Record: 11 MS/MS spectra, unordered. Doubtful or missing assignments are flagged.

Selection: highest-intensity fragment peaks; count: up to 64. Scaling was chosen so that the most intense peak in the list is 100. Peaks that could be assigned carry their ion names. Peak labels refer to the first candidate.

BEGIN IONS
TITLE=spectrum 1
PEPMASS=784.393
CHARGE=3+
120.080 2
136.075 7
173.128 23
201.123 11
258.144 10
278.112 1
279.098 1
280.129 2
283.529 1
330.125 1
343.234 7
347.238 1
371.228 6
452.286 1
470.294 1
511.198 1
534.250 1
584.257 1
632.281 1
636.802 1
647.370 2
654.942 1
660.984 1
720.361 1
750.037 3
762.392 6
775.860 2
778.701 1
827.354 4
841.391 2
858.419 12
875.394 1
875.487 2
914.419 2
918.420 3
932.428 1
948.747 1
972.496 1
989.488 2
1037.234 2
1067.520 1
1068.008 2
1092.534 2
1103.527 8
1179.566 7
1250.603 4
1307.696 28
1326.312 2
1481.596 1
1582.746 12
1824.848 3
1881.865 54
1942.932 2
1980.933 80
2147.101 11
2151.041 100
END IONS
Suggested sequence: unidentified

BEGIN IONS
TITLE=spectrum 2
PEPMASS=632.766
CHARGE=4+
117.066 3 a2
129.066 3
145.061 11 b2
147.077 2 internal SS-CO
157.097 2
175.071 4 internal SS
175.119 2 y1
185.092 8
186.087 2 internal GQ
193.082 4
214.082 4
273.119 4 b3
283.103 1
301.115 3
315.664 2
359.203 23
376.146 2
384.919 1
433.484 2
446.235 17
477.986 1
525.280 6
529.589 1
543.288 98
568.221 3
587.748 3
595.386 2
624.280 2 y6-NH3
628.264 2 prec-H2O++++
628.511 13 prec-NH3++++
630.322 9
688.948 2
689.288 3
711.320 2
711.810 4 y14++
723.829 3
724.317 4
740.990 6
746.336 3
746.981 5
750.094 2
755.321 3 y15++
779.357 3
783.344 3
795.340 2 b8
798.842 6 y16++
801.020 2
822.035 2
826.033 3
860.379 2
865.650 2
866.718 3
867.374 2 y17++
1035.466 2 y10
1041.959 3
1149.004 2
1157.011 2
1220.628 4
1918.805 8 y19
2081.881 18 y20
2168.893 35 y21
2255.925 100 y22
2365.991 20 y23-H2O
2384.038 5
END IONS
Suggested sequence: SGQSSYGQHSSGS[Formyl]SQSSGYGQHGSR
Chance of being right: 0.15
Other candidates: SGQSSYGQHSSGSS[Formyl]QSSGYGQHGSR [0.15]; other [0.70]

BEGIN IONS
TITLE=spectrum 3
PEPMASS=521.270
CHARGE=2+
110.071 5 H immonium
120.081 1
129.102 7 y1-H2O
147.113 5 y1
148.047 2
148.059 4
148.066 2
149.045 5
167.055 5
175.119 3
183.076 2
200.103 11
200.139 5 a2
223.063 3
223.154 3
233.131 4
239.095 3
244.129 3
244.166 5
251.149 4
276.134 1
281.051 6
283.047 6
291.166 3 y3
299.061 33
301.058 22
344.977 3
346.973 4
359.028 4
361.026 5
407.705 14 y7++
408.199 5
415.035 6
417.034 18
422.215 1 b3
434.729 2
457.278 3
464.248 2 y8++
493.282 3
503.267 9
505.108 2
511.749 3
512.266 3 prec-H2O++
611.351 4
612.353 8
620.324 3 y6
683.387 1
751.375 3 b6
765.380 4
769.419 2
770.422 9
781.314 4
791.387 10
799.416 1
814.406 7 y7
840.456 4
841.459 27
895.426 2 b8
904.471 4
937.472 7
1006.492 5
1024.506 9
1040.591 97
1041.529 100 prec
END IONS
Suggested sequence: NLH[Carbamidomethyl]SEISGK
Chance of being right: 0.40
Other candidates: other [0.60]

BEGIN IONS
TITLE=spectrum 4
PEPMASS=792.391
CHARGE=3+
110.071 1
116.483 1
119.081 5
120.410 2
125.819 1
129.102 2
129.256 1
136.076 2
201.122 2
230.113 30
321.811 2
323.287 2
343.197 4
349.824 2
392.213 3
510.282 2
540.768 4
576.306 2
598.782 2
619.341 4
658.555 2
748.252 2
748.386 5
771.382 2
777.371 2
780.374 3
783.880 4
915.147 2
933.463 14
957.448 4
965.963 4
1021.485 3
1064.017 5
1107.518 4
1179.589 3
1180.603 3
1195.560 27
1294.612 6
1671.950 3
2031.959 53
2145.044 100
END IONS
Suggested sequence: unassigned

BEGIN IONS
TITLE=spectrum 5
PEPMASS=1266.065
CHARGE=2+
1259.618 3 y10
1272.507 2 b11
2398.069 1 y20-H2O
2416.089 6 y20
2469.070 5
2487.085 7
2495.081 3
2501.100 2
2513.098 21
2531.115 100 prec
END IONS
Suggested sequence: DFSALESQLQDTQELLQEENR plus a calcium ion in place of two protons (+37.947 Da), site not determined
Chance of being right: 0.40
Other candidates: other [0.60]

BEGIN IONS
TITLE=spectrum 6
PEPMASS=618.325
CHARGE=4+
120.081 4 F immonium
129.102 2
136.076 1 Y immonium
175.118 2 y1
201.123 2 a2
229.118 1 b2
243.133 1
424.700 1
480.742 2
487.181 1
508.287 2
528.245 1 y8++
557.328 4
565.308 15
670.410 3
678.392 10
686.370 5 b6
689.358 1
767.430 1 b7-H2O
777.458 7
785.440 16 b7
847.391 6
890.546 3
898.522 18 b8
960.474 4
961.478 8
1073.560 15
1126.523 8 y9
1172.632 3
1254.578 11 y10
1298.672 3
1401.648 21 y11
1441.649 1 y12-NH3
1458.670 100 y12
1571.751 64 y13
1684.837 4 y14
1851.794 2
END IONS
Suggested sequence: DLKITDVIIGFQAC[Carbamidomethyl]C[Carbamidomethyl]RGYLAR as its M+1 isotope
Chance of being right: 0.99
Other candidates: n/a
Calculated mass: 2468.2668 Da
Matched intensity: 74%
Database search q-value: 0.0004
Order not fixed by the main ion series: D1-L2, K3-D6, C14-A20

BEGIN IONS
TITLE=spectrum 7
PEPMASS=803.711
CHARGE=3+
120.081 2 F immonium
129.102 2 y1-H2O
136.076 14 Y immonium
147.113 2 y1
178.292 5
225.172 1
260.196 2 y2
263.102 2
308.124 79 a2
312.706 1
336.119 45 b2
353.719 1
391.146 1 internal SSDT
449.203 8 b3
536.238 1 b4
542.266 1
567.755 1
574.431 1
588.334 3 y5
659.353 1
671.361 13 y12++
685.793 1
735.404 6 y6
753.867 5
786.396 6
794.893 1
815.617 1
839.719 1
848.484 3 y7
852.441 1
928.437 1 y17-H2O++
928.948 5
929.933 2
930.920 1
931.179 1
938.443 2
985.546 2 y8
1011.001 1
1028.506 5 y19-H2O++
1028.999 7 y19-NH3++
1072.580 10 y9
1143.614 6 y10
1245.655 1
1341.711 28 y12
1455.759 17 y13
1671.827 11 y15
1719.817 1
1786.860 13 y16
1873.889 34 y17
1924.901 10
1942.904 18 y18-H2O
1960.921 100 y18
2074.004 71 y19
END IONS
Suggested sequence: [Carbamidomethyl]-DYLSSDTDNPTASHLFAEQLK
Chance of being right: 0.65
Other candidates: D[Carbamidomethyl]YLSSDTDNPTASHLFAEQLK [0.10]; other [0.25]

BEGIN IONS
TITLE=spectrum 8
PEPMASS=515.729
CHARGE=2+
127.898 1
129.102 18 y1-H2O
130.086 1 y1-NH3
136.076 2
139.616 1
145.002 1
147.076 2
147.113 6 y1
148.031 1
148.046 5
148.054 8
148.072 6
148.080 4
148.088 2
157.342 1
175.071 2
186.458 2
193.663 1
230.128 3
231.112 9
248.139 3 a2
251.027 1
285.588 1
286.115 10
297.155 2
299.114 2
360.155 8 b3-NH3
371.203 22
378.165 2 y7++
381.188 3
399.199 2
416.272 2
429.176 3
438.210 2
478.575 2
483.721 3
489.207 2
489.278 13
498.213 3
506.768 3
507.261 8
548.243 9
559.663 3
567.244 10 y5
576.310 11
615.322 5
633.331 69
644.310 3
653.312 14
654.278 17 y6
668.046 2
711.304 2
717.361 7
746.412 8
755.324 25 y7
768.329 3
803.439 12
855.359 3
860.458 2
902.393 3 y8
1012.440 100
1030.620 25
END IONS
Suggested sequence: QFTSSS[Formyl]SMK
Chance of being right: 0.30
Other candidates: QFTSSSS[Formyl]MK [0.30]; QFTSS[Formyl]SSMK [0.30]

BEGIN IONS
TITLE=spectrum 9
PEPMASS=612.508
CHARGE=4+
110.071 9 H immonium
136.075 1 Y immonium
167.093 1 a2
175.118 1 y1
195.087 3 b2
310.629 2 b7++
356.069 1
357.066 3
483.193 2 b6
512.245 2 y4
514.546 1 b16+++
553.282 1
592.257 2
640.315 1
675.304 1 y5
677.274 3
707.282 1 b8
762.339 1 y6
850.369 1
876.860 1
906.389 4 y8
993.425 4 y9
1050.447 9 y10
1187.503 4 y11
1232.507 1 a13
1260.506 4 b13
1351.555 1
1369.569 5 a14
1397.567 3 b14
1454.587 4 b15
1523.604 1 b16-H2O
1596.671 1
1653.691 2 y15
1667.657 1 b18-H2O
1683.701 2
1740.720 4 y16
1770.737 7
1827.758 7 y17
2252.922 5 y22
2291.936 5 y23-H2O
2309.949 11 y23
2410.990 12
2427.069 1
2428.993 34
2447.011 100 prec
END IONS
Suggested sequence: HGSGSGHSSSH[Carbamidomethyl]GQHGSGSSYSYSR
Chance of being right: 0.45
Other candidates: HGSGSGH[Carbamidomethyl]SSSHGQHGSGSSYSYSR [0.10]; [Carbamidomethyl]-HGSGSGHSSSHGQHGSGSSYSYSR [0.10]; other [0.35]

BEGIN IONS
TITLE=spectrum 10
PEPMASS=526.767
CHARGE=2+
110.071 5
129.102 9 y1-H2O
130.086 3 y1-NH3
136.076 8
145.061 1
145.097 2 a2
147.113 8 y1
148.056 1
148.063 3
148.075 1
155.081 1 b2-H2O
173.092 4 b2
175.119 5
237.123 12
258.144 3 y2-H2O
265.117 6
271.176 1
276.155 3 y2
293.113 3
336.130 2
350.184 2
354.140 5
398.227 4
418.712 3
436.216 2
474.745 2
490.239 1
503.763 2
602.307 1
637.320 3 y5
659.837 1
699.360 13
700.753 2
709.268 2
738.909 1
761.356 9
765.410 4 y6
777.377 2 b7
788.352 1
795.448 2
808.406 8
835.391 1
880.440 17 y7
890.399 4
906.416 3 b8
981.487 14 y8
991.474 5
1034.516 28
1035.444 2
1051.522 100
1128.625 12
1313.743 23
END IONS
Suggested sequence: ATDKS[Formyl]FVEK
Chance of being right: 0.85
Other candidates: other [0.15]
Calculated mass: 1051.5186 Da
Matched intensity: 21%
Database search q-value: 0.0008
Order not fixed by the main ion series: S5-V7

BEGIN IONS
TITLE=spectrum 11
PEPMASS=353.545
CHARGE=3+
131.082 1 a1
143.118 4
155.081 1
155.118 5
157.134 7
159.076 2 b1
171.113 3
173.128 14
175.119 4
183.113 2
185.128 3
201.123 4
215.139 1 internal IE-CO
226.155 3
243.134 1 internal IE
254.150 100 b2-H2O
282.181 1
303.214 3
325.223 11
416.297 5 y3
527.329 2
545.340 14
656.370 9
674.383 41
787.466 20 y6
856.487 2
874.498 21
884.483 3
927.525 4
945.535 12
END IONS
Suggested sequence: [Carbamidomethyl]-TIEELRIK
Chance of being right: 0.25
Other candidates: IARQWTKR [0.20]; other [0.55]

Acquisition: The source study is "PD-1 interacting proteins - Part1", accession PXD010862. The sample was taken from Mus musculus. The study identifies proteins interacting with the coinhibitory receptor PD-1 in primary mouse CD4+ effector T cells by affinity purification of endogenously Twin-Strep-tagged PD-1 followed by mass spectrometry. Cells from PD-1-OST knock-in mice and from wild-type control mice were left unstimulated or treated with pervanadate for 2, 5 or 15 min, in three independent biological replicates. Short-term expanded CD4+ T cells were lysed in n-dodecyl-β-maltoside buffer. Affinity purification was on Strep-Tactin beads with D-biotin elution, then tryptic digestion. Analysis was on an Orbitrap Fusion Lumos using DDA HCD for the spectral library and SWATH-MS for quantification. Protease for the digest: trypsin. The peptides were measured on Orbitrap Fusion Lumos. The peak lists were processed by MaxQuant, which moves fragments of known charge to their 1+ m/z.